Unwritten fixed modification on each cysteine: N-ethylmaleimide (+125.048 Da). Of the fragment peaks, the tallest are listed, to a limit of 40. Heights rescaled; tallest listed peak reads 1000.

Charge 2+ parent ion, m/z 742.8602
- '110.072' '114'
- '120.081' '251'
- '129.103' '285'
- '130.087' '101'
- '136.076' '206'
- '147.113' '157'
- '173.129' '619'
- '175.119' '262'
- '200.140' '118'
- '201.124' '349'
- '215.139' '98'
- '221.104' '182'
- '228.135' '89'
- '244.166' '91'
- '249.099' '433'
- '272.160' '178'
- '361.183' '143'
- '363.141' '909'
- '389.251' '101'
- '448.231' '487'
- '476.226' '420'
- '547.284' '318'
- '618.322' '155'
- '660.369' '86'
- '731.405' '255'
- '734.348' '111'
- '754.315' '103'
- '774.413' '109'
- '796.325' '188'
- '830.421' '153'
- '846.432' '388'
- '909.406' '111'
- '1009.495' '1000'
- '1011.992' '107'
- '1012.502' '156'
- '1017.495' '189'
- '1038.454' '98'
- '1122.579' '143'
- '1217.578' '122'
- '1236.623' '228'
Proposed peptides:
- [-17.0265]-QHNIYDINDLTR (confidence 99%)
Calculated mass: 1483.7056 Da
Intensity explained: 60%
Cleavages seen: 8 of 11
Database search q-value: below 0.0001
Precursor neutral mass: 1483.706 Da
Identified fragments:
- '110.072' '114' (immonium H)
- '120.081' '251' (unknown)
- '129.103' '285' (unknown)
- '130.087' '101' (unknown)
- '136.076' '206' (immonium Y)
- '147.113' '157' (unknown)
- '173.129' '619' (unknown)
- '175.119' '262' (y1)
- '200.140' '118' (internal NI-CO)
- '201.124' '349' (unknown)
- '215.139' '98' (internal LT)
- '221.104' '182' (a2)
- '228.135' '89' (internal NI)
- '244.166' '91' (unknown)
- '249.099' '433' (b2)
- '272.160' '178' (unknown)
- '361.183' '143' (unknown)
- '363.141' '909' (b3)
- '389.251' '101' (y3)
- '448.231' '487' (a4)
- '476.226' '420' (b4)
- '547.284' '318' (unknown)
- '618.322' '155' (y5)
- '660.369' '86' (unknown)
- '731.405' '255' (y6)
- '734.348' '111' (precursor-NH3(2+))
- '754.315' '103' (b6)
- '774.413' '109' (unknown)
- '796.325' '188' (unknown)
- '830.421' '153' (unknown)
- '846.432' '388' (y7)
- '909.406' '111' (unknown)
- '1009.495' '1000' (y8)
- '1011.992' '107' (unknown)
- '1012.502' '156' (unknown)
- '1017.495' '189' (unknown)
- '1038.454' '98' (unknown)
- '1122.579' '143' (y9)
- '1217.578' '122' (unknown)
- '1236.623' '228' (y10)

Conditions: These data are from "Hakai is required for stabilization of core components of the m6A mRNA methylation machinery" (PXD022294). The material is from Drosophila melanogaster. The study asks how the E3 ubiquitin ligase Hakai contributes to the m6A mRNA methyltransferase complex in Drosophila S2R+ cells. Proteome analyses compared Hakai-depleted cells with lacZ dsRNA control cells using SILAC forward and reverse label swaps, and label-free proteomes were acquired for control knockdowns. Conditions of this sample: strain: S2R+; material: cells; genotype: control knockdown (lacZ dsRNA). The digestion used trypsin. For these measurements the instrument was Q Exactive Plus and fragmentation was done by HCD.